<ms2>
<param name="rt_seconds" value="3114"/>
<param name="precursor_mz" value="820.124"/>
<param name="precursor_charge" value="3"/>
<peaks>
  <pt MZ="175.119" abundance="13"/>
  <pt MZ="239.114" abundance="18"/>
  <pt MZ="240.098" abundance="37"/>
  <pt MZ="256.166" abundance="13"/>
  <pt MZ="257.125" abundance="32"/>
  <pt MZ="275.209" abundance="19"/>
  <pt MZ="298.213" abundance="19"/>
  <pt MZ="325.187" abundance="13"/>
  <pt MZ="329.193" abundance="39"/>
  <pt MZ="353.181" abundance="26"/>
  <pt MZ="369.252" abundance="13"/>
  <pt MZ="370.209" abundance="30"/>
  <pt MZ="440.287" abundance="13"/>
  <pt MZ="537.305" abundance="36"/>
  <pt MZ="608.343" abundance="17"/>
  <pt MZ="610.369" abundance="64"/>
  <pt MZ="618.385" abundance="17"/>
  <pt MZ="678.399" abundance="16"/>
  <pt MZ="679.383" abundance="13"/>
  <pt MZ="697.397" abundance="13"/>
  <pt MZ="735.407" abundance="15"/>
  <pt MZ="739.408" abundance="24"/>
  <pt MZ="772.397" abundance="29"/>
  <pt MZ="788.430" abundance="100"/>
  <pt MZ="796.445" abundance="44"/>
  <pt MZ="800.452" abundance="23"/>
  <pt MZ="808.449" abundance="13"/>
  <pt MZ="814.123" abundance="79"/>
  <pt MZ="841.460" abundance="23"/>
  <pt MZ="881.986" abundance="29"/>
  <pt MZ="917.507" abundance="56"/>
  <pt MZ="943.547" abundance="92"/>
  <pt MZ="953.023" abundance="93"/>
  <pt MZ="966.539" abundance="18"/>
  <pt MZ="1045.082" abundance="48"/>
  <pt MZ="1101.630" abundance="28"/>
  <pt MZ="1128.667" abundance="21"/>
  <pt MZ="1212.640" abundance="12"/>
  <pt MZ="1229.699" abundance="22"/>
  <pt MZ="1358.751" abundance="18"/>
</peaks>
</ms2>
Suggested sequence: QQIK(prop)AAYLQETGKPLDETLKK, probability 90%
Modifications: propionylation on K4; Calculated monoisotopic mass: 2457.3479 Da; Backbone bonds with an ion: 11 of 20; Source protein: Annexin A1 (ANXA1, P04083); Organism: Homo sapiens; Order not shown by the fragments: L8-Q9, E10-T11, G12-K13, P14-D16, E17-L19
Peak identities: {"275.209": "y2", "618.385": "y5", "943.547": "y8", "1128.667": "y10", "1358.751": "y12", "800.452": "y14++", "881.986": "y15++", "917.507": "y16++", "953.023": "y17++", "1045.082": "y18++", "1101.630": "y19++", "257.125": "b2", "370.209": "b3", "239.114": "b2-H2O", "240.098": "b2-NH3", "353.181": "b3-NH3", "537.305": "b4-NH3", "608.343": "b5-NH3", "678.399": "b6-H2O", "679.383": "b6-NH3", "841.460": "b7-H2O", "1212.640": "b10-NH3", "814.123": "prec-H2O+++", "256.166": "internal K(prop)A", "298.213": "internal IK(prop)", "369.252": "internal IK(prop)A", "440.287": "internal IK(prop)AA"}

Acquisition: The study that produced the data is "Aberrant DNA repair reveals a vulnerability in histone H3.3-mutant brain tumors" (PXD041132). This sample is of Homo sapiens origin. Digestion protease: trypsin. MS/MS on Q Exactive HF, fragmentation by HCD.